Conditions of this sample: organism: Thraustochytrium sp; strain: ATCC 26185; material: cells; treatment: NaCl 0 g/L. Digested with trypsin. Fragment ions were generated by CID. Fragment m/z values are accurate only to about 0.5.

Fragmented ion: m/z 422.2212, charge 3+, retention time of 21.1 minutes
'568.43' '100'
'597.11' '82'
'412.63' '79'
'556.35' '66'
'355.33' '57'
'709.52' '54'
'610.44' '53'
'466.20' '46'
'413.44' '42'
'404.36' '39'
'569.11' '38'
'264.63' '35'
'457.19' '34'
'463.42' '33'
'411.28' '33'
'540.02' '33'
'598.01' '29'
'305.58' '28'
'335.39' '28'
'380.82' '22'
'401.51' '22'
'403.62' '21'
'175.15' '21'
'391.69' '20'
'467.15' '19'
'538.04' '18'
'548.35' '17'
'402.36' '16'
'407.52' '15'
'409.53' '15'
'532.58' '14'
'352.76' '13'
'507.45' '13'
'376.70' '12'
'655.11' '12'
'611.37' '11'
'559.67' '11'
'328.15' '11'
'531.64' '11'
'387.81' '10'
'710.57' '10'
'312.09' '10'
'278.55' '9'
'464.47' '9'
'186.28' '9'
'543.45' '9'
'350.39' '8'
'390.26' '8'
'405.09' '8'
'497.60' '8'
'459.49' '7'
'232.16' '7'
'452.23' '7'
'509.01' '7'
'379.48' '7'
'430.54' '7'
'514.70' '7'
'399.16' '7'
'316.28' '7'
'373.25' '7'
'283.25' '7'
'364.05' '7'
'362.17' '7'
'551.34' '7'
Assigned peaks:
- 175.15: y1
- 335.39: y2
- 355.33: y5^2
- 405.09: y6^2
- 457.19: b4 or b8-H2O^2
- 463.42: y3
- 464.47: y3 isotope
- 466.20: b8^2
- 556.35: b5
- 610.44: y4
- 611.37: y4 isotope
- 709.52: y5
- 710.57: y5 isotope
Best hit: DKNVVVFQC[Carbamidomethyl]R
ID confidence: 0.99
Mods: carbamidomethylation on C9
Calculated monoisotopic mass: 1263.6394 Da
Precursor mass error: +1.9 ppm
Share of listed intensity explained: 30%
Backbone bonds with an ion: 6 of 9
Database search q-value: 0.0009
Observed mass: 1263.642 Da